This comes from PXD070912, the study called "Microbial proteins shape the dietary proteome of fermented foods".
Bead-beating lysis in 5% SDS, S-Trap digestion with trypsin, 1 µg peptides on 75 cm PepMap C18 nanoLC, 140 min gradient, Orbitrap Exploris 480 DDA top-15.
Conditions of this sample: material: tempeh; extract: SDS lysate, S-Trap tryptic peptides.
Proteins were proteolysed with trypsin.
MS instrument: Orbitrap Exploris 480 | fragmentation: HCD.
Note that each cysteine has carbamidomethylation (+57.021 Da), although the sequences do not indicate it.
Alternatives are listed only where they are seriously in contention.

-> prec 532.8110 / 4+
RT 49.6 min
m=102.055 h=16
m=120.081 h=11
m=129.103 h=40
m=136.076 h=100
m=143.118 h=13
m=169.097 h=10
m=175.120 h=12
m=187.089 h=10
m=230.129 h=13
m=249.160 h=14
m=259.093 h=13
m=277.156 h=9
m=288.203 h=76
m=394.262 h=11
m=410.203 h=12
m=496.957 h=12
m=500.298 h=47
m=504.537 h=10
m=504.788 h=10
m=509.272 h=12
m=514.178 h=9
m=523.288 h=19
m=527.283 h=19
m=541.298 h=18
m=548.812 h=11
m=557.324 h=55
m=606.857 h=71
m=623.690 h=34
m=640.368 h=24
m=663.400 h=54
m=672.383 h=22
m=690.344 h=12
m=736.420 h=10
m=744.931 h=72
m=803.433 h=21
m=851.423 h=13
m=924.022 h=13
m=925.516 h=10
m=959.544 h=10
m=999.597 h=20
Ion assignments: 175.120: y(1) +R, 288.203: y(2) +L, 394.262: y(6)(2+), 999.597: y(8) +PD, 500.298: y(8)(2+), 557.324: y(9)(2+) +N, 606.857: y(10)(2+) +V, 663.400: y(11)(2+) +L, 744.931: y(12)(2+) +Y, 496.957: y(12)(3+), 924.022: y(16)(2+), 959.544: y(17)(2+) +A, 672.383: y(18)(3+) +P, 504.537: y(18)(4+), 541.298: b(6), 640.368: b(7) +V, 803.433: b(8) +Y, 548.812: y(9)-NH3(2+), 736.420: y(12)-NH3(2+), 523.288: b(6)-H2O, 169.097: internal-PA, 249.160: internal-YL-CO, 277.156: internal-YL, 527.283: internal-PAGTTV, 136.076: immonium Y, 504.788: y(18)(4+) isotope
Top candidate: IPAGTTVYLVNPDKKKDLR
Estimated confidence: 0.99
Alternative assignments: n/a
Modified residues: none
Elemental formula: C96H162N26O28
Matched intensity: 77%
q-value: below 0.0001